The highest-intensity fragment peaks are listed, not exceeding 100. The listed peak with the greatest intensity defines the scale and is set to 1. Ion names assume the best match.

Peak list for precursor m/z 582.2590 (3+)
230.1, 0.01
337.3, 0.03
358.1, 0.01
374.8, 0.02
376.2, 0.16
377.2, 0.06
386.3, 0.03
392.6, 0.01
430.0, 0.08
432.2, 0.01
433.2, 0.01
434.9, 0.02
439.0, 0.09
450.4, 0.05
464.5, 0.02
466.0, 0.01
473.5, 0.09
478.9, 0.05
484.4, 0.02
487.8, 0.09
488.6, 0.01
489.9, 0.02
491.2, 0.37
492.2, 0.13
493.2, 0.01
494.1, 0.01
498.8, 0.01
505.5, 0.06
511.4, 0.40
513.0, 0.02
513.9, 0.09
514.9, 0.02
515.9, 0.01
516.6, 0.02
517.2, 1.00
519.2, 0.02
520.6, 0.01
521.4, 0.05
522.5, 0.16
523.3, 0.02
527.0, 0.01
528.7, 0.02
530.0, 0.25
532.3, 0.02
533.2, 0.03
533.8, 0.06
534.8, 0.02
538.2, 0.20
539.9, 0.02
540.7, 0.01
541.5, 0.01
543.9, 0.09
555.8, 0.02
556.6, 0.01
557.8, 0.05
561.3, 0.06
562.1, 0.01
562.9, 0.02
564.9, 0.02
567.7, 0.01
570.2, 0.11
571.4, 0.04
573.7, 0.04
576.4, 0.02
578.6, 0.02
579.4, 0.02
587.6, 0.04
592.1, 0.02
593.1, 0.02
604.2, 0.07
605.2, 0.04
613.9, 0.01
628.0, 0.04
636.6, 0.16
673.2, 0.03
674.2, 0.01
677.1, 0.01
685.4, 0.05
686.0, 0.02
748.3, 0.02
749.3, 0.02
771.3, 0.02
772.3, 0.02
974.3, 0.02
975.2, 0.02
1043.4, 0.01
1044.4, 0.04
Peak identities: y1 +K(+229.16) at 376.2 | y2 +D at 491.2 | y3 +L at 604.2 | y4 +S(+79.97) at 771.3 | y5 2+ +Q at 450.4 | y6 2+ +S(+79.97) at 533.8 | b3 +(+229.16)-QSM(+15.99) at 592.1 | b6 +SS(+79.97)Q at 974.3 | b6 2+ at 487.8 | y4-H3PO4 at 673.2 | y4-H3PO4 2+ at 337.3 | b5-H3PO4 2+ at 374.8 | b6-H3PO4 2+ at 439.0 | b7-H3PO4 2+ at 522.5 | b9-H3PO4 2+ at 636.6 | y1 M+1 at 377.2 | y2 M+1 at 492.2 | y3 M+1 at 605.2 | y4-H3PO4 M+1 at 674.2 | b6 M+1 at 975.2
Possible peptides:
- (+229.16)-QSM(+15.99)SS(+79.97)QS(+79.97)LDK(+229.16) (35%)
- (+229.16)-QS(+79.97)M(+15.99)SSQS(+79.97)LDK(+229.16) (30%)
- (+229.16)-QSM(+15.99)S(+79.97)SQS(+79.97)LDK(+229.16) (30%)
Protein: Amyloid-beta A4 precursor protein-binding family A member 1 (APBA1, Q02410)
Protein positions: 279-288
Organism: Homo sapiens
Measured neutral mass: 1743.755 Da

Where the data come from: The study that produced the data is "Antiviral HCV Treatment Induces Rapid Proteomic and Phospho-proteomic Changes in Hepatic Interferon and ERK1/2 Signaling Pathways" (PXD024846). Material from Homo sapiens was analysed. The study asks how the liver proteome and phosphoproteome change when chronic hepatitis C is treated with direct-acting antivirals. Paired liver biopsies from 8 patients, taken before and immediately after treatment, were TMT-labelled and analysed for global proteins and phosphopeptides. Sample details: material: liver biopsy; clinical group: chronic hepatitis C virus infection; treatment: before and after direct-acting antiviral therapy mixed in TMT plex. Measured on Orbitrap Fusion. Fragment tolerance: 0.5 m/z.